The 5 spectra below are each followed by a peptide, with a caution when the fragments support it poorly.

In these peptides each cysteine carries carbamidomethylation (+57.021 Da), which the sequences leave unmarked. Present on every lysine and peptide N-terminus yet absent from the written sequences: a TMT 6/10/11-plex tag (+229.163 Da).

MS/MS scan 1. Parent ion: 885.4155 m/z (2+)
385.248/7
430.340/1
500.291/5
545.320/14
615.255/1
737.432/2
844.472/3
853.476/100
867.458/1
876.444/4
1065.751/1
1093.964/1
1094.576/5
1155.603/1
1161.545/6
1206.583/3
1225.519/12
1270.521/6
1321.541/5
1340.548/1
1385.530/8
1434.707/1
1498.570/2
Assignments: 385.248: y3 | 500.291: y4 | 545.320: b3 | 876.444: parent-H2O 2+ | 1225.519: y10 | 1270.521: b9 | 1340.548: y11 | 1385.530: b10
Candidate: TVDGYM[+15.9949]NEDDLPR
Confidence: strong
Alternative assignments: nothing close
Modifications: oxidation on M6
Measured neutral mass: 1768.816 Da

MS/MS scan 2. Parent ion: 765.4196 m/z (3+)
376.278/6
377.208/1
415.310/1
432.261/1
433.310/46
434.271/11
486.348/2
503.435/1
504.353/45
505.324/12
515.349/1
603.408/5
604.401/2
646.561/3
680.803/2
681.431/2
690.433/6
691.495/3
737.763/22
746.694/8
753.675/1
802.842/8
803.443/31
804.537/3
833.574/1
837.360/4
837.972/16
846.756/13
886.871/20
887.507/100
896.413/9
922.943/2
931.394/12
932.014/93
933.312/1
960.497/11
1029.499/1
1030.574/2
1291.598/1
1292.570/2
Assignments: 376.278: y1 | 433.310: y2 | 504.353: y3 | 603.408: y4 | 604.401: y4 isotope | 690.433: y5 | 1029.499: b8 | 1291.598: b10
Candidate: GNNQADTVDFSIISVAGK
Confidence: strong
Alternative assignments: nothing close
Modifications: only the fixed ones
Measured neutral mass: 2293.237 Da

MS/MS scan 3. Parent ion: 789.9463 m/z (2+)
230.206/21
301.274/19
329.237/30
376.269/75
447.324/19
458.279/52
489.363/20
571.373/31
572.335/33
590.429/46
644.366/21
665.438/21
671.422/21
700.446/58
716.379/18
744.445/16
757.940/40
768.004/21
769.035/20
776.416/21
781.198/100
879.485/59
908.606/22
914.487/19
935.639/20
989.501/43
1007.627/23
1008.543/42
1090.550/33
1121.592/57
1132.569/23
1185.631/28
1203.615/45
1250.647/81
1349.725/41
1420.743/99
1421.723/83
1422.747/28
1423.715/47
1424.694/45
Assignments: 329.237: b1 | 376.269: y1 | 458.279: b2 | 489.363: y2 | 571.373: b3 | 590.429: y3 | 879.485: y5 | 989.501: b6 | 1008.543: y6 | 1090.550: b7 | 1121.592: y7 | 1185.631: b8-H2O | 1203.615: b8 | 1250.647: y8
Candidate: VELECETIK
Confidence: very strong
Alternative assignments: nothing close
Modifications: only the fixed ones
Measured neutral mass: 1577.878 Da

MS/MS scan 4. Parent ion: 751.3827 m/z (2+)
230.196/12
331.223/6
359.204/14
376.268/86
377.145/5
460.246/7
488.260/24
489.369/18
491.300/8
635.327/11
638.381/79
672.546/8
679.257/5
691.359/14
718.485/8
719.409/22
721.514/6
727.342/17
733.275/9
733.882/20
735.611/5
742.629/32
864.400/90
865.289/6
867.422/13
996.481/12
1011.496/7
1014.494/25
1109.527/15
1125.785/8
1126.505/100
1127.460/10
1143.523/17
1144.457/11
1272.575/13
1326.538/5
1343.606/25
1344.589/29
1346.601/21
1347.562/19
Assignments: 331.223: a1 | 359.204: b1 | 376.268: y1 | 377.145: internal FND | 460.246: a2 | 488.260: b2 | 491.300: y2 | 635.327: b3 | 638.381: y3 | 864.400: b5 | 867.422: y5 | 996.481: y6-H2O | 1011.496: b6 | 1014.494: y6 | 1126.505: b7 | 1143.523: y7
Candidate: EEFNDFDK
Confidence: strong
Alternative assignments: nothing close
Modifications: only the fixed ones
Measured neutral mass: 1500.751 Da

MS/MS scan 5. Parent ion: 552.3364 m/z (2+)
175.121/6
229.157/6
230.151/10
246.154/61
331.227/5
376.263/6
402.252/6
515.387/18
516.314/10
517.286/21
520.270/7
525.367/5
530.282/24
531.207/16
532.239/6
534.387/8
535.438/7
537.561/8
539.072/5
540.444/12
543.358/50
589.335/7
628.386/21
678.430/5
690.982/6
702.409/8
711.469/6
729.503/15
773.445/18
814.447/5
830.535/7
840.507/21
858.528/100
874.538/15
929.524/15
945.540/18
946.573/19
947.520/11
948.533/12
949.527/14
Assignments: 175.121: y1 | 246.154: y2 | 331.227: b1 | 402.252: b2 | 589.335: y5 | 702.409: y6 | 711.469: b5-H2O | 773.445: y7 | 840.507: b6-H2O | 858.528: b6 | 929.524: b7
Candidate: TALLTEAR
Confidence: moderate
Alternative assignments: TALTIEAR - very weak
Another sequence also explains some of the peaks.
Measured neutral mass: 1102.658 Da

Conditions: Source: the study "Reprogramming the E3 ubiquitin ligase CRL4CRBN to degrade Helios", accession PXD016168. Sample source (organism): Homo sapiens. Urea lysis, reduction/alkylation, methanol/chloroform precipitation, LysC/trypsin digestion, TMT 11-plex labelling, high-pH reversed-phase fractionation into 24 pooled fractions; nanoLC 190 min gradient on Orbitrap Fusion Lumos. Digestion was done with trypsin. For these measurements the instrument was Orbitrap Fusion Lumos and fragmentation was done by CID.